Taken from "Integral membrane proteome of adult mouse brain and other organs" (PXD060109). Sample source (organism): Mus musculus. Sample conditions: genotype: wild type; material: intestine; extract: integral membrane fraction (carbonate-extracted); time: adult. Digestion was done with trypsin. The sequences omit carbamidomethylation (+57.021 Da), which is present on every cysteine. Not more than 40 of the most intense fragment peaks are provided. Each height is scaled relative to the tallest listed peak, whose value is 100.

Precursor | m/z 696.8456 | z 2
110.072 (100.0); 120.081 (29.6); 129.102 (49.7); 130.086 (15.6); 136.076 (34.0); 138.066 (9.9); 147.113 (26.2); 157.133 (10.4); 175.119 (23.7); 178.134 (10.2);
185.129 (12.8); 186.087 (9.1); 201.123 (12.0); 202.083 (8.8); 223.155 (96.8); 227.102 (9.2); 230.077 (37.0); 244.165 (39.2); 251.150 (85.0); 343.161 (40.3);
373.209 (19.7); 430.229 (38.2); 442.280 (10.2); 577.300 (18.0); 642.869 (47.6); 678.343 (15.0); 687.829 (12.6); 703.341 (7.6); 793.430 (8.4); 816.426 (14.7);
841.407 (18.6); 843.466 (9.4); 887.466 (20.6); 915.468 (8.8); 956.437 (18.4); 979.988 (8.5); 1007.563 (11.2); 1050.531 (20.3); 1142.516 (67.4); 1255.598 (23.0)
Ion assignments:
mz,ion
147.113,y1
244.165,y2
703.341,y6
816.426,y7
887.466,y8
1050.531,y9
230.077,b2
343.161,b3
129.102,y1-H2O
130.086,y1-NH3
202.083,a2
136.076,Y immonium
Likeliest peptide: NDLYALECGIPK
Confidence in the match: very strong, 99%
Not ruled out: nothing close
Modified residues: only the fixed ones
Calculated mass: 1391.6755 Da
Mass error: +0.8 ppm
Explained intensity: 30%
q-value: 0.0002
Taxon: Mus musculus
Observed mass: 1391.677 Da